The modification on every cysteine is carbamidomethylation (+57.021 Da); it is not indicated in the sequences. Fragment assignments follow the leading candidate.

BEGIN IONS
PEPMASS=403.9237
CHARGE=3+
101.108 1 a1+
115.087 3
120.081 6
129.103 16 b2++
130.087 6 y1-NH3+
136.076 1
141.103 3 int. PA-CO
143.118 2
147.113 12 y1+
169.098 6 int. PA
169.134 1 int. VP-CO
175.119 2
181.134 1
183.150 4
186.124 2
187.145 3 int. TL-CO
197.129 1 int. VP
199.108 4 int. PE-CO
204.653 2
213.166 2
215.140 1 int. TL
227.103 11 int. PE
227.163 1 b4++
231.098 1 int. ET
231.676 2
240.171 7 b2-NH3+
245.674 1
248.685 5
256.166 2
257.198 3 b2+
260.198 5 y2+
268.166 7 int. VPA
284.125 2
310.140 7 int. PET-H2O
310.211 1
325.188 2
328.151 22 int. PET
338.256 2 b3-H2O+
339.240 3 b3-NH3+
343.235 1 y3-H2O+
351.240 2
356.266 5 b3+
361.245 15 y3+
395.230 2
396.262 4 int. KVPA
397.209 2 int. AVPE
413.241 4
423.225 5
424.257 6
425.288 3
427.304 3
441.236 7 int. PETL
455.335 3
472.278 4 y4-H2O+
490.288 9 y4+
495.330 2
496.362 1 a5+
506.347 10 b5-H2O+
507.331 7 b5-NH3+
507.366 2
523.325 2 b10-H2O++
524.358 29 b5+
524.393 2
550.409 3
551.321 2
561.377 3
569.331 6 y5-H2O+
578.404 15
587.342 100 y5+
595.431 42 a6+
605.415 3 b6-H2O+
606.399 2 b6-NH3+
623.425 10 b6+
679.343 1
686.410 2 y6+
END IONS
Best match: KKVPAVPETLK (99%)
Mods: none
Molecular formula: C56H100N14O15
Calculated mass: 1208.7493 Da
Mass error: +0.0 ppm
Bonds covered: 9 of 10
Protein: Large ribosomal subunit protein uL30 (Rpl7, P14148)
Taxon: Mus musculus
Order not shown by the fragments: none

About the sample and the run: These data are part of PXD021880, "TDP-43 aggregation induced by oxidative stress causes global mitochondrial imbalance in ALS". The sample under study is from Mus musculus. The proteins had been digested by trypsin. Data were collected on Q Exactive HF. Charge deconvolution was applied to those fragments whose charge was readable.